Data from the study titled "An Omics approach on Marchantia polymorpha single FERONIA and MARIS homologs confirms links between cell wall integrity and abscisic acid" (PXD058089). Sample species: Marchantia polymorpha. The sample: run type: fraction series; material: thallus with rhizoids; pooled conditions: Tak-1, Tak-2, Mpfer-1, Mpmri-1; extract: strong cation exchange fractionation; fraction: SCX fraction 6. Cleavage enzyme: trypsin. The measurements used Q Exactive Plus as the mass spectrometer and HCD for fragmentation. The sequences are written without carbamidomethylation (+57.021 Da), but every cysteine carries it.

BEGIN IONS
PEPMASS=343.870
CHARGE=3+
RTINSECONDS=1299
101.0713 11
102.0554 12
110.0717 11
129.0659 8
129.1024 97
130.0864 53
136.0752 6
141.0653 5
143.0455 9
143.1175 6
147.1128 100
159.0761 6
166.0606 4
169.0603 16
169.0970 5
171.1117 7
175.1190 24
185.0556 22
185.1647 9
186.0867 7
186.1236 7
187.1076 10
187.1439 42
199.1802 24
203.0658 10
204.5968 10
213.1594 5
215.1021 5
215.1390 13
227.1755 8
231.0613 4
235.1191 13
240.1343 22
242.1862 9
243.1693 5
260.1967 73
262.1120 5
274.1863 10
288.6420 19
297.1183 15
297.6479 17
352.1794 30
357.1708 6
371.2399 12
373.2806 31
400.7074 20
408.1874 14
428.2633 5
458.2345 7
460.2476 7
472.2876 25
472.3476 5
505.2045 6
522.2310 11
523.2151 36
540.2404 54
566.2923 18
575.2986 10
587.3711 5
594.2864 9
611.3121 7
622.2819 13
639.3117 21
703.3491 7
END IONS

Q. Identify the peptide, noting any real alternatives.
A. EGQKDVILK
Confidence: 99%

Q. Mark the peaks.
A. 101.0713 imm Q, 102.0554 a1+, 129.1024 y1-H2O+, 130.0864 y1-NH3+, 147.1128 y1+, 159.0761 a2+, 169.0603 b2-H2O+, 187.1439 y3++, 242.1862 y2-H2O+, 243.1693 y2-NH3+, 260.1967 y2+, 297.1183 b3-H2O+, 373.2806 y3+, 472.3476 y4+, 540.2404 b5-H2O+, 587.3711 y5+, 639.3117 b6-H2O+